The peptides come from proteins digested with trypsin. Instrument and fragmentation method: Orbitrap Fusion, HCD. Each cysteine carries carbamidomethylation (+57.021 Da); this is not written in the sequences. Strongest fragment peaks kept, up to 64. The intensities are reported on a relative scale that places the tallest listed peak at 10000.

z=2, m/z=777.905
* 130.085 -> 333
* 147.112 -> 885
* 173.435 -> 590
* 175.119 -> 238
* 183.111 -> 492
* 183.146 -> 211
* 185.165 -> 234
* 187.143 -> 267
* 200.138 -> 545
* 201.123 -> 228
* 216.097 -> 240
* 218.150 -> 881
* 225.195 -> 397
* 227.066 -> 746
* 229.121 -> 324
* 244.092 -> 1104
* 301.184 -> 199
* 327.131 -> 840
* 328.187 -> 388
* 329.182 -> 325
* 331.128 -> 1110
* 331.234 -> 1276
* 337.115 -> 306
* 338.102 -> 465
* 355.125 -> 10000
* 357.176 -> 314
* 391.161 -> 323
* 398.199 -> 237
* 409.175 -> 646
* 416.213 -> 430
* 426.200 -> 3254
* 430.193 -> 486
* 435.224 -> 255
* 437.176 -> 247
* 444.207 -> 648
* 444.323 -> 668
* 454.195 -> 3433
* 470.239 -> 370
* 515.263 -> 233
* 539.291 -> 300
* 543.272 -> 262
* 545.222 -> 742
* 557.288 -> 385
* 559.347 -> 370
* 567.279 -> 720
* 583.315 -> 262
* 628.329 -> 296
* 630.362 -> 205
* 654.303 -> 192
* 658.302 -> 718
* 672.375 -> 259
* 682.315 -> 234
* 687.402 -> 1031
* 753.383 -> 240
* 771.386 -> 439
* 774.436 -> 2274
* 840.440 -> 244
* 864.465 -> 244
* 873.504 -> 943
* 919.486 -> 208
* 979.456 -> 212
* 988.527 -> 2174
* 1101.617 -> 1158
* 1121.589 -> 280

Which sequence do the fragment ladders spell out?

Precursor at m/z 777.905 and 2+, hence neutral mass 1553.795 Da.

The y series is read from the C-terminus and starts from water plus a proton (19.018):
y1 147.112: +128.094 = K
y2 218.150: +71.038 = A
y3 331.234: +113.084 = L/I
y4 444.323: +113.089 = L/I
y5 559.347: +115.024 = D
y(n) 687.402: +128.055 = maybe Q, or A + G; order not shown
y(n) 774.436: +87.034 = S
y(n) 873.504: +99.068 = V
y(n) 988.527: +115.023 = D
y(n) 1101.617: +113.090 = L/I
Beyond the last y ion, up to the whole peptide (MH+): 453.19 = unidentified residues

Reading the b ions from the N-terminus, with a proton (1.007) as the start:
b(n) 227.066: +226.059 = unidentified residues
b(n) 355.125: +128.059 = Q
b(n) 454.195: +99.070 = V
b(n) 567.279: +113.084 = L/I
b(n) 682.315: +115.036 = D

Sequence with mass gaps: <gap 226.059>QVLDVS<gap 128.055>DLLAK. L is written for L/I.

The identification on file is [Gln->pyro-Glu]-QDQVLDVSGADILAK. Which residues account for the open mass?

226.059 Da is [Gln->pyro-Glu]-QD, whose residues add up to 226.059.
128.055 Da is GA, whose residues add up to 128.059.
The peptide's calculated mass is 1553.794 Da.

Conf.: confident
Fragment annotation: [(147.112, "y1"), (218.150, "y2"), (331.234, "y3"), (444.323, "y4"), (559.347, "y5"), (687.402, "y7"), (774.436, "y8"), (873.504, "y9"), (988.527, "y10"), (1101.617, "y11"), (227.066, "b2"), (355.125, "b3"), (454.195, "b4"), (567.279, "b5"), (682.315, "b6"), (130.085, "y1-NH3"), (200.138, "y2-H2O"), (201.123, "y2-NH3"), (337.115, "b3-H2O"), (338.102, "b3-NH3"), (327.131, "a3"), (426.200, "a4"), (216.097, "SGA internal"), (244.092, "DQ internal"), (328.187, "VLD internal"), (331.128, "SGAD internal"), (357.176, "GADI internal")]